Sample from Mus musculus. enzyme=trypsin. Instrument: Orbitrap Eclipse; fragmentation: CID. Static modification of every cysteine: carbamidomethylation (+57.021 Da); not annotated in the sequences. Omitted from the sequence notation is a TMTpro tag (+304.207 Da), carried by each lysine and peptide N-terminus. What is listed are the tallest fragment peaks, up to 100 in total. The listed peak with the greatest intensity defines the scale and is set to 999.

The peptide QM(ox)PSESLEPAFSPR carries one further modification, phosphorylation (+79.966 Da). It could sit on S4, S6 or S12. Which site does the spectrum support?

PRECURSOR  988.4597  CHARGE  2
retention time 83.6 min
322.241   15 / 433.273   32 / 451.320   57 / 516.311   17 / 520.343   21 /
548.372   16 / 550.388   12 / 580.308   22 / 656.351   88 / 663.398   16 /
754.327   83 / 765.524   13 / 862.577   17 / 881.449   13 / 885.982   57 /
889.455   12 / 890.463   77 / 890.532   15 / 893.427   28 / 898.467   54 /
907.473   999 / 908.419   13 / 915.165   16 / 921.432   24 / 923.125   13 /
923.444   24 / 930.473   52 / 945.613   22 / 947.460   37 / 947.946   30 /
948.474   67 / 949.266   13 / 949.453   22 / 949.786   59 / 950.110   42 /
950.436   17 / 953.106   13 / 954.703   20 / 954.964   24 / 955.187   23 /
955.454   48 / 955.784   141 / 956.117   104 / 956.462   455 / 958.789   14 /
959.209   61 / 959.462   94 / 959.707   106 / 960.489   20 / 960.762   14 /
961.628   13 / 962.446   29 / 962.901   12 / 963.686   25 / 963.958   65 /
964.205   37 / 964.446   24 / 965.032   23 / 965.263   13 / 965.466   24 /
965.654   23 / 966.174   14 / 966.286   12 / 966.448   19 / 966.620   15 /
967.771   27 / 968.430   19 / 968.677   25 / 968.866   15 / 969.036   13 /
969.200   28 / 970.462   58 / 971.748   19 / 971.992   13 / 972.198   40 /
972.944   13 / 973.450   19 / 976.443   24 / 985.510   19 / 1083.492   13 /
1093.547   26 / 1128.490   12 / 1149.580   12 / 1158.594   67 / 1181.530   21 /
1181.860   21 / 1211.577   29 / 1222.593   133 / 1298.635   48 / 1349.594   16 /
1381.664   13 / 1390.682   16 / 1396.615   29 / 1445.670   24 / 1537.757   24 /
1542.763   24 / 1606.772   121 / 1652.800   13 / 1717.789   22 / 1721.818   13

Modified at S12: QM(ox)PSESLEPAFS(ph)PR. The evidence from y6 at 754.327, b7 at 1093.547 and b8 at 1222.593 fits S12 and not S6. Modification at S12 explains y6 at 754.327, b5 at 893.427 and b8 at 1222.593; modification at S4 does not.

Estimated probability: 0.99
Ions assigned: [(433.273, "b1"), (516.311, "b2-CH4SO"), (580.308, "b2"), (656.351, "y6-H3PO4"), (754.327, "y6"), (893.427, "b5"), (956.462, "prec-CH4SO++"), (985.510, "y9-H3PO4"), (1083.492, "y9"), (1093.547, "b7"), (1158.594, "b8-CH4SO"), (1222.593, "b8"), (1298.635, "y12-H3PO4"), (1390.682, "b10"), (1396.615, "y12"), (1445.670, "y13-H3PO4"), (1537.757, "b11"), (1606.772, "b12-H3PO4")]